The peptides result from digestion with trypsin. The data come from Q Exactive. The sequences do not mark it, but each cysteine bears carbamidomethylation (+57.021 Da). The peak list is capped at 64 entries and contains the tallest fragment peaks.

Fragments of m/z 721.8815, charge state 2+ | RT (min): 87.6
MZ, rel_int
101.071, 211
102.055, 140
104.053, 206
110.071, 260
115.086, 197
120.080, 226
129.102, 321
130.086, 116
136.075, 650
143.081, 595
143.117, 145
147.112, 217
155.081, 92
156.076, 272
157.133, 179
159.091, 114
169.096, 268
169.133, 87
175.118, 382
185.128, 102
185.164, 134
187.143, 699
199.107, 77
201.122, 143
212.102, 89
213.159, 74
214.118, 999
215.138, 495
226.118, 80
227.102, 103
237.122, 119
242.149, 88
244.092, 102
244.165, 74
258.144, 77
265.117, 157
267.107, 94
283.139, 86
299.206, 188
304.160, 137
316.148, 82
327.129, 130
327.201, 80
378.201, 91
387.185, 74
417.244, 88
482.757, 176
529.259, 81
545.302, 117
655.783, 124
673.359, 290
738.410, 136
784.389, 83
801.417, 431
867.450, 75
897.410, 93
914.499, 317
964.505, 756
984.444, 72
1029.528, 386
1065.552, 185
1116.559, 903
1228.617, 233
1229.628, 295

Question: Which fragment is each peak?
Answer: 175.12: y1; 304.16: y2; 417.24: y3; 545.30: y4; 673.36: y5; 801.42: y6; 914.50: y7; 1029.53: y8; 1116.56: y9; 143.08: b2; 214.12: b3; 327.20: b4; 529.26: b6; 784.39: y6-NH3; 115.09: a2; 299.21: a4; 316.15: internal LSD; 387.19: internal ALSD; 101.07: Imm-Q; 102.06: Imm-E

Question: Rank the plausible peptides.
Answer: AAALSDIQQQLER
Probability: 0.99
Other possibilities: n/a

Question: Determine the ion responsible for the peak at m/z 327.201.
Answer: At m/z 327.201: b4, corresponding to the first 4 residues (AAAL), charge 1+.

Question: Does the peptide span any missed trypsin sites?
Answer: Missed sites: 0.